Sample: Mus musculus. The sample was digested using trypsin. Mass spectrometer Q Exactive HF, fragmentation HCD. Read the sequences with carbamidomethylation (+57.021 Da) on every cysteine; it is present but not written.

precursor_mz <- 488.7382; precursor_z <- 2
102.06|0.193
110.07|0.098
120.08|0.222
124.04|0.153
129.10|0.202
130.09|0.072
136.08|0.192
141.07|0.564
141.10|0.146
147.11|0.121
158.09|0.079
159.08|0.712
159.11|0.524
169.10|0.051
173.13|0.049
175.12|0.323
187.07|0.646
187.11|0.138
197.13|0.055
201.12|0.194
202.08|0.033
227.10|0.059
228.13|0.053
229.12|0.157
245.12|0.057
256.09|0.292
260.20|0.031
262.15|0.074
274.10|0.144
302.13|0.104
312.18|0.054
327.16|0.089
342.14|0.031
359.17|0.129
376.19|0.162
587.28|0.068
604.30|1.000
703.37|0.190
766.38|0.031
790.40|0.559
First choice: GESVDLNSR
How sure: 99%
Next best: none close
PTMs: none | Chemical formula: C38H65N13O17 | Monoisotopic mass: 975.4621 Da | Error: -0.3 ppm | Share of listed intensity explained: 73% | Backbone bonds with an ion: 6 of 8 | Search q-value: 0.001 | Protein: NACHT, LRR and PYD domains-containing protein 3 (Nlrp3, Q8R4B8) | Position in protein: 155-163 | Taxon: Mus musculus | Cleavage: one end was not made by the enzyme
Interpreted peaks: 175.12 is y1; 262.15 is y2; 376.19 is y3; 604.30 is y5; 703.37 is y6; 790.40 is y7; 187.07 is b2; 274.10 is b3; 158.09 is y1-NH3; 245.12 is y2-NH3; 359.17 is y3-NH3; 587.28 is y5-NH3; 256.09 is b3-H2O; 159.08 is a2; 159.11 is int SV-CO; 169.10 is int SV-H2O; 187.11 is int SV; 201.12 is int DL-CO; 202.08 is int NS; 228.13 is int LN; 229.12 is int DL; 302.13 is int SVD; 102.06 is imm(E)